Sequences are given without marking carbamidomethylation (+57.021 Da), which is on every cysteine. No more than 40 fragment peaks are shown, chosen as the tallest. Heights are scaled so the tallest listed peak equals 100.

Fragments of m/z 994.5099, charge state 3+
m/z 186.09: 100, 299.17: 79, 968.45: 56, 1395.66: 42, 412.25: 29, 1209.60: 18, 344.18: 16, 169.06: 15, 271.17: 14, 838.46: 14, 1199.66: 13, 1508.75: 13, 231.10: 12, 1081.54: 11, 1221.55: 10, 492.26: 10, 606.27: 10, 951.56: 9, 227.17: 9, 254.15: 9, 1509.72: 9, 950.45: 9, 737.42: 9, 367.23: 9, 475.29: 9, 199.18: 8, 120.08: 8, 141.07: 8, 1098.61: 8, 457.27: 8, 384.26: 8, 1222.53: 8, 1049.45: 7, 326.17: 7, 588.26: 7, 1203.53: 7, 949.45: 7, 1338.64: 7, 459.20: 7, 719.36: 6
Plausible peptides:
* ANILITELFDTELIGEGALPSYEHAHK: 90%
Calculated monoisotopic mass: 2980.5182 Da
Precursor mass error: -3.5 ppm
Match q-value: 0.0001
Source protein: Protein arginine N-methyltransferase 7 (Prmt7, Q922X9)
Precursor neutral mass: 2980.508 Da
Residues the ladder does not order: A1-N2, I5-L13, G17-A18, P20-E23, H24-K27
Explained peaks: 120.08 immonium F, 169.06 b2-17, 186.09 b2, 199.18 internal IL-28, 227.17 internal IL, 231.10 internal TE, 271.17 a3, 299.17 b3, 326.17 internal ITE-18, 344.18 internal ITE, 384.26 a4, 412.25 b4, 459.20 internal DTEL, 492.26 y4, 737.42 b7-18, 950.45 y8-18, 968.45 y8, 1081.54 y9, 1209.60 y11, 1338.64 y12, 1395.66 y13, 1508.75 y14

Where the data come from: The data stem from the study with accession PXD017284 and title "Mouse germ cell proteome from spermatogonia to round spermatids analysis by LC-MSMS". Species of origin: Mus musculus. Conditions of this sample: material: male germ cells; fraction: fraction 3. The proteins were cleaved with trypsin. Spectra were recorded on Q Exactive HF using HCD fragmentation.